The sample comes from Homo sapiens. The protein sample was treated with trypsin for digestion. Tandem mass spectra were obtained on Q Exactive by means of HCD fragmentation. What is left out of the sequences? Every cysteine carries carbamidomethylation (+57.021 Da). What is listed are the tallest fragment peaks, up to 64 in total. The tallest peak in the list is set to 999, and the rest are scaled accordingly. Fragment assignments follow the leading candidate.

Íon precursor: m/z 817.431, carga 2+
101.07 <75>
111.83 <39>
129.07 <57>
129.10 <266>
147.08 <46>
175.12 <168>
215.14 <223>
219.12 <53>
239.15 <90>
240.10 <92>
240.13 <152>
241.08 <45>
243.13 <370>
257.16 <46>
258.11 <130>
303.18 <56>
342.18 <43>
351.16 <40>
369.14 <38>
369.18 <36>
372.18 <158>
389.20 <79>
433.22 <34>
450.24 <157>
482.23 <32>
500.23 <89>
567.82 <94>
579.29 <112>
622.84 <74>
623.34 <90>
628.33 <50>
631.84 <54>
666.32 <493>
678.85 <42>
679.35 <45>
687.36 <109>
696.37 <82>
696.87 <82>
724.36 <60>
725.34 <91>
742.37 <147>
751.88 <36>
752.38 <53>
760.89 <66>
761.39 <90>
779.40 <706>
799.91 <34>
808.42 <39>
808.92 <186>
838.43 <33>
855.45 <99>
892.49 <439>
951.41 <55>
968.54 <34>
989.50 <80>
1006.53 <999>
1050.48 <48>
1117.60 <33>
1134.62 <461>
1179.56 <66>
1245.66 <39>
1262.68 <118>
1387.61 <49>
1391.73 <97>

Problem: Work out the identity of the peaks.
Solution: 175.12: y1 | 303.18: y2 | 450.24: y3 | 579.29: y4 | 666.32: y5 | 779.40: y6 | 892.49: y7 | 1006.53: y8 | 1134.62: y9 | 567.82: y9²⁺ | 1262.68: y10 | 631.84: y10²⁺ | 1391.73: y11 | 696.37: y11²⁺ | 760.89: y12²⁺ | 243.13: b2 | 372.18: b3 | 500.23: b4 | 628.33: b5 | 742.37: b6 | 855.45: b7 | 968.54: b8 | 433.22: y3-NH3 | 761.39: y6-H2O | 989.50: y8-NH3 | 1117.60: y9-NH3 | 1245.66: y10-NH3 | 622.84: y10-H2O²⁺ | 623.34: y10-NH3²⁺ | 687.36: y11-H2O²⁺ | 751.88: y12-H2O²⁺ | 724.36: b6-H2O | 725.34: b6-NH3 | 838.43: b7-NH3 | 215.14: a2 | 808.42: p-H2O²⁺ | 808.92: p-NH3²⁺ | 240.10: EQ-H2O internal | 257.16: QK internal | 258.11: EQ internal | 101.07: imm Q | 696.87: y11²⁺+i | 752.38: y12-H2O²⁺+i

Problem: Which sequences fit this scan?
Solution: LEEQKNILSEFQR
ID confidence: 99%
Competing matches: none found

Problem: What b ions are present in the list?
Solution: b2, b3, b4, b5, b6, b7 and b8.

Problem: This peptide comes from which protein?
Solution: Dystrophin (DMD, P11532), residues 2206 to 2218.

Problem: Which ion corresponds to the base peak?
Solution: What appears at m/z 1006.53 is y8, namely the last 8 residues (NILSEFQR), charge 1+.

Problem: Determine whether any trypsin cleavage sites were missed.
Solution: The number of missed sites is 1: after K5.